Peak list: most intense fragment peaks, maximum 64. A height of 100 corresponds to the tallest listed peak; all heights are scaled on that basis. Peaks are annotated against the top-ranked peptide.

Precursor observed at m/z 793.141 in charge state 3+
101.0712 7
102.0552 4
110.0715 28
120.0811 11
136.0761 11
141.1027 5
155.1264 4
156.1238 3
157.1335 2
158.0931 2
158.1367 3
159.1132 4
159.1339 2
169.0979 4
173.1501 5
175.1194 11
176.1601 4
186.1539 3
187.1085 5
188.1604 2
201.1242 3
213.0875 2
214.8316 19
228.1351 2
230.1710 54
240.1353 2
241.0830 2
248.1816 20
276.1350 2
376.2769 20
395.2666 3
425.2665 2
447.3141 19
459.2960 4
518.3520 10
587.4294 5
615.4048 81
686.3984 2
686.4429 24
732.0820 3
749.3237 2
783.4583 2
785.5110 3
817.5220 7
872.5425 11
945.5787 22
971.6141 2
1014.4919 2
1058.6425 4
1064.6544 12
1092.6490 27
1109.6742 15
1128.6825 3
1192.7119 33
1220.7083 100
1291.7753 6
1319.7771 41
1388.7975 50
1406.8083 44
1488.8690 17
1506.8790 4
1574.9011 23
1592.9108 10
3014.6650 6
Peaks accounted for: 101.0712 = Imm-Q; 102.0552 = Imm-E; 120.0811 = Imm-F; 141.1027 = int(AP-CO); 159.1132 = int(VS-CO); 169.0979 = int(AP); 187.1085 = int(VS); 228.1351 = int(QV); 230.1710 = whole tag; 240.1353 = int(APA); 276.1350 = int(QF); 376.2769 = y1; 447.3141 = y2; 518.3520 = y3; 587.4294 = b1; 615.4048 = y4; 686.4429 = y5; 785.5110 = y6; 817.5220 = b3; 872.5425 = y7; 945.5787 = b4; 971.6141 = y8; 1058.6425 = y9; 1064.6544 = a5; 1092.6490 = b5; 1192.7119 = a6; 1220.7083 = b6; 1291.7753 = a7; 1319.7771 = b7; 1388.7975 = b8-H2O; 1406.8083 = b8; 1574.9011 = b10-H2O; 1592.9108 = b10
Interpretation: [TMT6plex]-K[TMT6plex]TEQFQVSVSVAPAAK[TMT6plex]
How sure: 99%
Monoisotopic mass: 2376.3985 Da | Cleavages seen: 14 of 15 | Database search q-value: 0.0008 | Protein: Inter-alpha-trypsin inhibitor heavy chain H4 (ITIH4, Q3T052) | Position in protein: 125-140 | Order not fixed by the main ion series: T2-E3

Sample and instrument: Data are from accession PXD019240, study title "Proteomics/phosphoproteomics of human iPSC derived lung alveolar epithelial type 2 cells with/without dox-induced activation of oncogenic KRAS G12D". Species sampled: Homo sapiens. The sample: strain: iPSC line with NKX2-1 GFP and SFTPC tdTomato reporters; material: iPSC-derived alveolar epithelial type 2 cells; genotype: doxycycline-inducible KRAS G12D in AAVS1; extract: whole proteome; tmt mix: doxycycline vs vehicle. For digestion, trypsin was used. The peptides were measured on Q Exactive HF-X. Fragment m/z values are singly charged equivalents where a charge could be assigned, and as recorded otherwise.